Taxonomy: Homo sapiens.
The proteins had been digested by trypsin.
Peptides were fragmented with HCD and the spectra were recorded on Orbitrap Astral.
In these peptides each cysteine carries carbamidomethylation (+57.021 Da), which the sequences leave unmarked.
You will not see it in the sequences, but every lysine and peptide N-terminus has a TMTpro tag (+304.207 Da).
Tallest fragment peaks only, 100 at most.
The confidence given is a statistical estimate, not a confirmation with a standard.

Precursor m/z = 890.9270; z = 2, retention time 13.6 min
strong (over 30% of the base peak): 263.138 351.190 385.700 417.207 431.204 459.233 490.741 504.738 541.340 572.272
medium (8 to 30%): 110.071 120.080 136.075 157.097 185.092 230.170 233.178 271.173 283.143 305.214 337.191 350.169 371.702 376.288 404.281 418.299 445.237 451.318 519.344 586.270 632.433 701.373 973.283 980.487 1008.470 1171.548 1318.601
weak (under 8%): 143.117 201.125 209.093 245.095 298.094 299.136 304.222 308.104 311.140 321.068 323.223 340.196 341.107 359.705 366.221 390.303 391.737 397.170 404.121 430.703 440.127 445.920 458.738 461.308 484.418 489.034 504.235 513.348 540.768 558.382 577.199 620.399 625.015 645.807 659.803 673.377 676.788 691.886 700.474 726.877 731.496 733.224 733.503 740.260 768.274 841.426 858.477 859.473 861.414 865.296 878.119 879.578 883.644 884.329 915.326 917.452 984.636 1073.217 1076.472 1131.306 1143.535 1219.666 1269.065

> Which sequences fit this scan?
VHCCFYFISPF (confidence 99%)

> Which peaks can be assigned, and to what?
{"imm. H": 110.071, "imm. F": 120.080, "imm. Y": 136.075, "y(2)+": 263.138, "whole tag": 305.214, "y(3)+": 350.169, "a(1)+": 376.288, "b(1)+": 404.281, "b(5)++": 504.738, "a(2)+": 513.348, "b(2)+": 541.340, "b(6)++": 586.270, "b(7)++": 659.803, "a(3)+": 673.377, "b(3)+": 701.373, "b(5)+": 1008.470, "b(7)+": 1318.601}

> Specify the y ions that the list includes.
y2 and y3.

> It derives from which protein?
Septin-2 (SEPTIN2, Q15019), residues 146 to 156.

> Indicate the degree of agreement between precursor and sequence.
Error -2.4 ppm vs. calculated m/z 890.9292.